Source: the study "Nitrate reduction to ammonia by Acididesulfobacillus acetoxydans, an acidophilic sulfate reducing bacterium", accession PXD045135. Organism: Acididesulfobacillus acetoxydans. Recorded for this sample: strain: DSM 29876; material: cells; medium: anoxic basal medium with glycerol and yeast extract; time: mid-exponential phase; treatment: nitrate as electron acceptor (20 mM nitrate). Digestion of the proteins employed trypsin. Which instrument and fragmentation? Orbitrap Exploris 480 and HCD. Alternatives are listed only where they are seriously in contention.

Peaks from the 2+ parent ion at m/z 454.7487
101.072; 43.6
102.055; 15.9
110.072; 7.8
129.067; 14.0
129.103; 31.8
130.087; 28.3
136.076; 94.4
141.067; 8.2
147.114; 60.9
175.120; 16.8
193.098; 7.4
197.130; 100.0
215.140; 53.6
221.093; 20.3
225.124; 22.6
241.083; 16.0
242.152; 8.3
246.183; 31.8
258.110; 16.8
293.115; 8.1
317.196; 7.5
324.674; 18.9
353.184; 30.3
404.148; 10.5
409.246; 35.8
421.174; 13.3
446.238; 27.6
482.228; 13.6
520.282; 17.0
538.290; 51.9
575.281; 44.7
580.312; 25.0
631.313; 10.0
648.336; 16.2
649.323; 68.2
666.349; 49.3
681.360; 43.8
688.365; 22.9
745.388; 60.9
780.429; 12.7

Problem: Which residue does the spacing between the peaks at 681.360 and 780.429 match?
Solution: Measured gap 99.069 versus residue mass 99.068: a match to valine (V).

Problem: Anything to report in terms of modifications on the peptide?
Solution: No, there is none to report.

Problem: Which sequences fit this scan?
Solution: GAVTYIER 98%

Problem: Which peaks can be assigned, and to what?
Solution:
ion	m/z
imm Y	136.076
y5	681.360
a2	101.072
p-NH3^2	446.238
y4	580.312
y1	175.120
imm E	102.055
b2	129.067
y6	780.429

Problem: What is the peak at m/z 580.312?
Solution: Identity of m/z 580.312: y4 - the last 4 residues (YIER), charge 1+.

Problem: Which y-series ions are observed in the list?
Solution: y1, y4, y5 and y6.

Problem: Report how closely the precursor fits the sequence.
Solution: Calculation gives m/z 454.7454, hence an error of +7.2 ppm.

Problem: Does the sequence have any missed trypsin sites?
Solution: Zero.